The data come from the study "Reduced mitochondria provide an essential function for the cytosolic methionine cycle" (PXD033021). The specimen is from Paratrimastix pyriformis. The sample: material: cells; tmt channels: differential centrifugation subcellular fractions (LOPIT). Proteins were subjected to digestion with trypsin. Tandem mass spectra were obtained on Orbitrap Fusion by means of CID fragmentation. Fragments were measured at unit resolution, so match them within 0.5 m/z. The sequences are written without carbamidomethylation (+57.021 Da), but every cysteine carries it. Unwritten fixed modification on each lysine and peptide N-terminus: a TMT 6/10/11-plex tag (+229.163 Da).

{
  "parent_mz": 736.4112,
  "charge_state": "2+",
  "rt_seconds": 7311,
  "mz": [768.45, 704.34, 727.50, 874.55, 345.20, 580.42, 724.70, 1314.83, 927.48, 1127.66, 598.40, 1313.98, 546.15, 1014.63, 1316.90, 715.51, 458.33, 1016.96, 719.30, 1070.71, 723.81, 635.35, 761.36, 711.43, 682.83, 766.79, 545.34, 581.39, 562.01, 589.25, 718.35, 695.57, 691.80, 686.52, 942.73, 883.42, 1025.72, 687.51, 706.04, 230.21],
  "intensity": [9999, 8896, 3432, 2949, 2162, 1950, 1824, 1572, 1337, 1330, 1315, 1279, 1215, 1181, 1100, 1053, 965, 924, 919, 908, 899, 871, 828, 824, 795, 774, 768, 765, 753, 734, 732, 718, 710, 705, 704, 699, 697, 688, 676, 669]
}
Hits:
#1 DIMDGLPVNIR (99%)
PTMs: only the fixed ones
Calculated monoisotopic mass: 1470.8067 Da
Mass error: +0.8 ppm
Explained intensity: 63%
Backbone bonds with an ion: 7 of 10
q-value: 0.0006
Peptide ends: one end was not made by the enzyme
Order not fixed by the main ion series: P7-V8, N9-R11
Interpreted peaks: 345.20: b1 | 458.33: b2 | 580.42: y5-H2O | 589.25: b3 | 598.40: y5 | 686.52: b4-H2O | 704.34: b4 | 711.43: y6 | 727.50: prec-H2O++ | 761.36: b5 | 768.45: y7 | 874.55: b6 | 883.42: y8 | 1014.63: y9 | 1070.71: b8 | 1127.66: y10